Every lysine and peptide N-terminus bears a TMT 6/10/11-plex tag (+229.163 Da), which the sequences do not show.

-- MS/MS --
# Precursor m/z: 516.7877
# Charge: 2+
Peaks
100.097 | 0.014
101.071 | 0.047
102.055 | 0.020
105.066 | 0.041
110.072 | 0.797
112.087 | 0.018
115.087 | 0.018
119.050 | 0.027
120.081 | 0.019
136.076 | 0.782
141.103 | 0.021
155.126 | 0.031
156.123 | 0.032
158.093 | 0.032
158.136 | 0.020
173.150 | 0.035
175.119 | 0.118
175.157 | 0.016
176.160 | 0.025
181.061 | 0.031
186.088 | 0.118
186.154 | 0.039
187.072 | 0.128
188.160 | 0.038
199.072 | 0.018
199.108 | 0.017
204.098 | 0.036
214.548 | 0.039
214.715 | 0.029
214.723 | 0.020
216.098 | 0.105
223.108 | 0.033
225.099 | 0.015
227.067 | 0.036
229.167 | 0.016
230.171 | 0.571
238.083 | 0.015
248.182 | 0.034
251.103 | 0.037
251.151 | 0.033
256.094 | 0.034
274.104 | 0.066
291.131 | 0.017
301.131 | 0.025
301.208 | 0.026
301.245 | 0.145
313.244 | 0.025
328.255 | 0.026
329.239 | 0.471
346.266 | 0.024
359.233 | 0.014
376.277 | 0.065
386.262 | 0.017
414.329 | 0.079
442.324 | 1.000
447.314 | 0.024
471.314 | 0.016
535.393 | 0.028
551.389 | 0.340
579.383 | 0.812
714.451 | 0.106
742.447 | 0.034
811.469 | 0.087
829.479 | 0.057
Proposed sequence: VLHYSQG, fair, 80% or something unlisted, speculative, 20%
Neutral mass: 1031.561 Da
Assignments: b2 442.32, b3 579.38, immonium H 110.07, immonium Y 136.08, intact tag 230.17, b1 329.24, a3 551.39, a1 301.25, y2-NH3 187.07, y2-H2O 186.09, a4 714.45, internal SQ 216.10, b5-H2O 811.47, a2 414.33, y3-NH3 274.10, b5 829.48, immonium Q 101.07, internal YS 251.10, y2 204.10, b4 742.45, internal LH 251.15, internal YS-CO 223.11, internal HY 301.13, y3 291.13

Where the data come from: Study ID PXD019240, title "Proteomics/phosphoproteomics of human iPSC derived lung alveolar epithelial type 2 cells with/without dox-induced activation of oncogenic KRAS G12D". organism=Homo sapiens. Conditions of this sample: strain: iPSC line with NKX2-1 GFP and SFTPC tdTomato reporters; material: iPSC-derived alveolar epithelial type 2 cells; genotype: doxycycline-inducible KRAS G12D in AAVS1; extract: whole proteome; tmt mix: doxycycline vs vehicle. Digestion of the proteins employed trypsin. Spectra from Q Exactive HF-X. These are deconvoluted peaks, so an ion of higher charge, the precursor included, can appear at its 1+ m/z.